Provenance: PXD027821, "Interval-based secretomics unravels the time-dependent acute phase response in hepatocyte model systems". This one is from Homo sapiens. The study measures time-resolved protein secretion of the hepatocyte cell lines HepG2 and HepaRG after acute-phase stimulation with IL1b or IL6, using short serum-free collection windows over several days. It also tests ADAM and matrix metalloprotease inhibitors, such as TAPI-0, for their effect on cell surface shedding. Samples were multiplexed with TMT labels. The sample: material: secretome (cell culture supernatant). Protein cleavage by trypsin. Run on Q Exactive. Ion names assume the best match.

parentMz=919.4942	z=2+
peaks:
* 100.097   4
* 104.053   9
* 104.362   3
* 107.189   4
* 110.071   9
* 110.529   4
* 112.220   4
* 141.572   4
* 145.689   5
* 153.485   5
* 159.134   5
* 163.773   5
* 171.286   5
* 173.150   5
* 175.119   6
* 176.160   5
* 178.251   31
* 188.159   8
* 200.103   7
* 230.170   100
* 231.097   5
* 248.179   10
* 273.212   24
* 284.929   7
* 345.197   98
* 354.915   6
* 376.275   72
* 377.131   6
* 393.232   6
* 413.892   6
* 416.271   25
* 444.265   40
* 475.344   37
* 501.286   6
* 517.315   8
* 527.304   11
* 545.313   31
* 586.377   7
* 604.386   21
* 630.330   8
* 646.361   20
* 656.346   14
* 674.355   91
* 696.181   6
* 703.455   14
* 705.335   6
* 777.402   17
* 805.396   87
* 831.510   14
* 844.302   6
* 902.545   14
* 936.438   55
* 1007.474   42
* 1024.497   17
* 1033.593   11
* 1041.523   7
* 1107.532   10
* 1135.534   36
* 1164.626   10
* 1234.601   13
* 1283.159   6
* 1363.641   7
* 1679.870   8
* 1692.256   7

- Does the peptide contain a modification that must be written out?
  Yes, the following: a TMT 6/10/11-plex tag on the N-terminus and a TMT 6/10/11-plex tag on K12.

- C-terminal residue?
  It is lysine (K).

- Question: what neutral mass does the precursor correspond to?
  Applying (m/z − 1.00728) × 2 yields 1836.974 Da.

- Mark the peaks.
  - 230.170: whole tag
- 345.197: b1
- 674.355: b4
- 805.396: b5
- 376.275: y1
- 936.438: b6
- 1007.474: b7
- 444.265: b2
- 475.344: y2
- 1135.534: b8
- 545.313: b3
- 416.271: a2
- 604.386: y3
- 646.361: a4
- 777.402: a5
- 656.346: b4-H2O
- 902.545: y6
- 703.455: y4
- 831.510: y5
- 1234.601: b9
- 527.304: b3-H2O
- 1033.593: y7
- 1107.532: a8
- 1164.626: y8
- 104.053: imm M
- 517.315: a3
- 200.103: AQ internal
- 1363.641: b10
- 586.377: y3-H2O
- 231.097: TE internal

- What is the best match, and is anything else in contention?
  - [TMT6plex]-DVTEMMAQVEVK[TMT6plex] (confidence 0.99)

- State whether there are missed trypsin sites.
  None were missed.

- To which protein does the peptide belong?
  Laminin subunit beta-1 (LAMB1, P07942), residues 1259 to 1270.

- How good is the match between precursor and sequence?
  The theoretical value, m/z 919.4938, yields a relative error of +0.4 ppm.